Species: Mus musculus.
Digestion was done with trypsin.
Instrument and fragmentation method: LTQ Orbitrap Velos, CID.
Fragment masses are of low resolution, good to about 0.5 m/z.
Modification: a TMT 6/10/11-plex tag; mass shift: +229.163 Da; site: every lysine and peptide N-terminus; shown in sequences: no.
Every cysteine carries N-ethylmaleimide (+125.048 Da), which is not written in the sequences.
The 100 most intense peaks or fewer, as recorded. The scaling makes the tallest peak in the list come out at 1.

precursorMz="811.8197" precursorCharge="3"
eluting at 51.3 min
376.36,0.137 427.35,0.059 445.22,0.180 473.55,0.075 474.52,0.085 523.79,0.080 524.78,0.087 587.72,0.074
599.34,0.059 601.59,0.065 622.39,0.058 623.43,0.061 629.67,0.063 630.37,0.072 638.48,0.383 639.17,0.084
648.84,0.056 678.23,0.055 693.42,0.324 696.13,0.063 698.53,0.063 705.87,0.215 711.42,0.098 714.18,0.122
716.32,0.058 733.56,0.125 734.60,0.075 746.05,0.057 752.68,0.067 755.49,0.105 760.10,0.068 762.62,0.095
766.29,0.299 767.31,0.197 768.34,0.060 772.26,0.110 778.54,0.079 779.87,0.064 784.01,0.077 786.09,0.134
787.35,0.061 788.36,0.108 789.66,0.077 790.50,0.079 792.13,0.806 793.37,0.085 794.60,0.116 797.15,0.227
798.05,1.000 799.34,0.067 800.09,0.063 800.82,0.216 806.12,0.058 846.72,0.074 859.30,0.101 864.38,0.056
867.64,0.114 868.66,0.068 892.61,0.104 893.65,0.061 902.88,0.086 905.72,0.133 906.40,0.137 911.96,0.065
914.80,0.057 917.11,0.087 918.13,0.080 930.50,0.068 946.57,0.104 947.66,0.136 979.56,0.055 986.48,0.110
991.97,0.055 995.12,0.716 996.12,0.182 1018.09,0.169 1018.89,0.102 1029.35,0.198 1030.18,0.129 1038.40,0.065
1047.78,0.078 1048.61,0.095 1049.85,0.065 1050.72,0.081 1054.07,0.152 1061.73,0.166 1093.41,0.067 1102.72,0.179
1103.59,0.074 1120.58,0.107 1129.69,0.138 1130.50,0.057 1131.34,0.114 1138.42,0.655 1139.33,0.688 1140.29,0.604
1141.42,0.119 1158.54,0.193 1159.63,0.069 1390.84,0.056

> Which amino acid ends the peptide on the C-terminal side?
The residue is lysine (K).

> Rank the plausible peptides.
- SQPGPAYLDTLNTLKK (confidence 0.99)

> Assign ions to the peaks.
y1+ (376.36) | y2+ (733.56) | y3+ (846.72) | y4+ (947.66) | y4++ (474.52) | y5+ (1061.73) | y7++ (638.48) | y8+ (1390.84) | y8++ (696.13) | y9++ (752.68) | y13++ (946.57) | y14++ (995.12) | b2+ (445.22) | b4+ (599.34) | b7+ (930.50) | b9+ (1158.54) | b10++ (630.37) | b13++ (794.60) | y2+ isotope (734.60) | b9+ isotope (1159.63)